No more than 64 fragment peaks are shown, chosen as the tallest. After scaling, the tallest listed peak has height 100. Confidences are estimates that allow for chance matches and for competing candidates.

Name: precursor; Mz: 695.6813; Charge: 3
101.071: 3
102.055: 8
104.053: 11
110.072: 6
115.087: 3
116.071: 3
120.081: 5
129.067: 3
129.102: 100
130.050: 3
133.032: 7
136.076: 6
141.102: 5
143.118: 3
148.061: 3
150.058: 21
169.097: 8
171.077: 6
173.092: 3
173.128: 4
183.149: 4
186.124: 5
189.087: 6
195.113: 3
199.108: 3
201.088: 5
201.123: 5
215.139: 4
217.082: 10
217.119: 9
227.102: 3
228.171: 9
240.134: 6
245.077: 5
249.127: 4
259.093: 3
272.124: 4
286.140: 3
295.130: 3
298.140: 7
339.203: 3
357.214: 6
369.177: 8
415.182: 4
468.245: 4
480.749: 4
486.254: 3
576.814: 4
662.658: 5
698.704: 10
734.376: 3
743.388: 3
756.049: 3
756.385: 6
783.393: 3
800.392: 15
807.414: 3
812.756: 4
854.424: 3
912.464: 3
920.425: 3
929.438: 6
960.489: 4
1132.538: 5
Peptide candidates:
- VKEEPAEAVGDWRKNIED (high, 90%)
Mods: none
Chemical formula: C90H141N25O32
Calculated monoisotopic mass: 2084.0174 Da
Bond coverage: 9 of 17
Protein: Troponin I (B9VJM2)
Residues: 143-160
Observed mass: 2084.022 Da
Stretches of unproven order: P5-E7, G10-D11, W12-R13, K14-D18
What each peak is:
101.071: 3 n/a
102.055: 8 imm. E
104.053: 11 n/a
110.072: 6 n/a
115.087: 3 n/a
116.071: 3 n/a
120.081: 5 n/a
129.067: 3 n/a
129.102: 100 n/a
130.050: 3 n/a
133.032: 7 n/a
136.076: 6 n/a
141.102: 5 n/a
143.118: 3 n/a
148.061: 3 n/a
150.058: 21 n/a
169.097: 8 n/a
171.077: 6 n/a
173.092: 3 n/a
173.128: 4 n/a
183.149: 4 n/a
186.124: 5 n/a
189.087: 6 n/a
195.113: 3 n/a
199.108: 3 n/a
201.088: 5 n/a
201.123: 5 n/a
215.139: 4 n/a
217.082: 10 n/a
217.119: 9 n/a
227.102: 3 n/a
228.171: 9 b2
240.134: 6 n/a
245.077: 5 y2-H2O
249.127: 4 n/a
259.093: 3 n/a
272.124: 4 n/a
286.140: 3 n/a
295.130: 3 n/a
298.140: 7 n/a
339.203: 3 b3-H2O
357.214: 6 b3
369.177: 8 n/a
415.182: 4 n/a
468.245: 4 b4-H2O
480.749: 4 y7^2
486.254: 3 b4
576.814: 4 n/a
662.658: 5 y17^3
698.704: 10 n/a
734.376: 3 b13^2
743.388: 3 n/a
756.049: 3 n/a
756.385: 6 n/a
783.393: 3 b7
800.392: 15 y14^2
807.414: 3 n/a
812.756: 4 n/a
854.424: 3 b8
912.464: 3 n/a
920.425: 3 y16-H2O^2
929.438: 6 y16^2
960.489: 4 y7
1132.538: 5 y9

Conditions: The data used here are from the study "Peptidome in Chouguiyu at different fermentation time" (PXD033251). Species: Siniperca chuatsi. There was no protease digestion in this experiment. Fragmentation was carried out by HCD, with Q Exactive HF as the instrument.